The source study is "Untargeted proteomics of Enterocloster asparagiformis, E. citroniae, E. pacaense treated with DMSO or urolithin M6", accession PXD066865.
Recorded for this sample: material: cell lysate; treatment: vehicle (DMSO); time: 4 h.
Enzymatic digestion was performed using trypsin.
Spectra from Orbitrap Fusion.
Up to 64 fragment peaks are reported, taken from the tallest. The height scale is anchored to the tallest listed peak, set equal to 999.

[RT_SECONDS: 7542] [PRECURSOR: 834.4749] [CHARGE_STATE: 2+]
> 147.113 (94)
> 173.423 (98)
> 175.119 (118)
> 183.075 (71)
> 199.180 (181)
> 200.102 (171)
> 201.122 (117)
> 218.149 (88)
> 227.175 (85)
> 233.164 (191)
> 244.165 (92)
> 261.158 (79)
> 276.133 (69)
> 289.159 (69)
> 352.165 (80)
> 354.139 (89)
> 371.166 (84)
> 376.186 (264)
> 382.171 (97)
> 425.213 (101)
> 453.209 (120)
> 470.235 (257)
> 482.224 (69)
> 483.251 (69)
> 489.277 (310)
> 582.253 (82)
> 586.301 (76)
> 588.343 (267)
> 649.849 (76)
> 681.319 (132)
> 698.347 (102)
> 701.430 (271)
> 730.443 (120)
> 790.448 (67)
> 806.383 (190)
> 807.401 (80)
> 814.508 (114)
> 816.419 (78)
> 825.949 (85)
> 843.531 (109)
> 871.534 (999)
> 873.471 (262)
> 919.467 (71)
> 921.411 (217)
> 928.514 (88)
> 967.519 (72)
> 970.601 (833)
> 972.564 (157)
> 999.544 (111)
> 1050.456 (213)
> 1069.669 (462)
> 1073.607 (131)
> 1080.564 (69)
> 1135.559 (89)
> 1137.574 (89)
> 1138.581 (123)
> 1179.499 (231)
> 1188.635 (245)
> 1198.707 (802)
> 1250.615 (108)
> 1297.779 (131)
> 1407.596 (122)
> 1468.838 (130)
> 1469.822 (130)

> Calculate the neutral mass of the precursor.
Taking the proton mass 1.00728 off the m/z and then multiplying by 2 gives 1666.935 Da.

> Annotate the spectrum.
175.119: y1 +R
289.159: y2 +N
489.277: y4 +SL
588.343: y5 +V
701.430: y6 +I
814.508: y7 +L
871.534: y8 +G
970.601: y9 +V
1069.669: y10 +V
1198.707: y11 +E
1297.779: y12 +V
1468.838: y14 +GN
200.102: b2 +AQ
371.166: b4 +GN
470.235: b5 +V
698.347: b7 +EV
967.519: b10 +VGL
790.448: y15-17^2+
183.075: b2-17
354.139: b4-17
453.209: b5-17
582.253: b6-17
681.319: b7-17
825.949: precursor-17^2+
199.180: internal-LI-28
201.122: internal-SL
227.175: internal-LI

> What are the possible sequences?
AQGNVEVVGLIVSLNR, high

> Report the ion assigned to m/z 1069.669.
mz=1069.669; ion=y10; description=the last 10 residues (VVGLIVSLNR), charge 1+

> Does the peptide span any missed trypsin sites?
None.